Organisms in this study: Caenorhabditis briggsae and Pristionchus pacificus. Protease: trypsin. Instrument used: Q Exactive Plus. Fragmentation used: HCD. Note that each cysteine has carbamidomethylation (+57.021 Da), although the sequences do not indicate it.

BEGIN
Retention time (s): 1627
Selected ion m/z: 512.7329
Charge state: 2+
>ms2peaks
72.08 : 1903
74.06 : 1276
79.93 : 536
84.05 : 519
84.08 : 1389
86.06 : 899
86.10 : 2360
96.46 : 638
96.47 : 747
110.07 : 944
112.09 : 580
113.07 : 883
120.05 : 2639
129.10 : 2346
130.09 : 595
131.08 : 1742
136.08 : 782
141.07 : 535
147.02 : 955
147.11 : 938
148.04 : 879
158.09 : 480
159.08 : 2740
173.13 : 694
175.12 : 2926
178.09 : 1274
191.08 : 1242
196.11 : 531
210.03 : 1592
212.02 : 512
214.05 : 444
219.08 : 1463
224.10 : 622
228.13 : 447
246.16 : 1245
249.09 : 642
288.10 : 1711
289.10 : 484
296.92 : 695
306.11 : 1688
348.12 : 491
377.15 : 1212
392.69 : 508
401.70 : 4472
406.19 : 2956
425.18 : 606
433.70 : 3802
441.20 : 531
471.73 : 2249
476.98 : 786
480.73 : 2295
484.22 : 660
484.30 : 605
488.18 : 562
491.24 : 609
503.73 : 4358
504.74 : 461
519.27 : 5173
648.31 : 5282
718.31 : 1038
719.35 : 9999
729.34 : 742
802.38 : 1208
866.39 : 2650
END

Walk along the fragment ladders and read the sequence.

In neutral form, the 2+ precursor at m/z 512.7329 has a mass of 1023.451 Da.

For the y series, read from the C-terminus and start from water plus a proton (19.018):
y1 175.12: +156.10 = R
y2 246.16: +71.04 = A
y3 406.19: +160.03 = C(+57.02)
y4 519.27: +113.08 = L/I
y5 648.31: +129.04 = E
y6 719.35: +71.04 = A
y7 866.39: +147.04 = M(+15.99)
Difference between MH+ and the last y ion: 158.07 = a gap that fits A + S, or G + T (order open)

b ions in order from the N-terminus, measured from a proton (1.007):
b2 159.08: +158.07 = a gap that fits A + S, or G + T (order open)
b3 306.11: +147.03 = M(+15.99)
b4 377.15: +71.04 = A

So far the sequence reads [gap 158.07]M(+15.99)AELCAR, with masses in place of the unread parts. L is written for L/I.

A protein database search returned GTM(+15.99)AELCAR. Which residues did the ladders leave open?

158.07 Da is GT, whose residues add up to 158.069.
Peptide mass: 1023.448 Da (calculated).

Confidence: 0.99
Explained peaks:
imm(T): 74.06
imm(E-H2O): 84.05
imm(L/I): 86.10
imm(R-NH3): 112.09
a2: 131.08
b2-H2O: 141.07
y1-NH3: 158.09
b2: 159.08
y1: 175.12
internal-M(+15.99)A-CO: 191.08
internal-M(+15.99)A: 219.08
y2: 246.16
internal-TM(+15.99): 249.09
b3-H2O: 288.10
b3: 306.11
internal-M(+15.99)AE: 348.12
b4: 377.15
y7-CH4SO 2+: 401.70
y3: 406.19
y7-NH3 2+: 425.18
y7 2+: 433.70
prec-CH4SO 2+: 480.73
y8 2+: 484.22
b5-H2O: 488.18
prec-H2O 2+: 503.73
y4: 519.27
y5: 648.31
y6: 719.35
y7-CH4SO: 802.38
y7: 866.39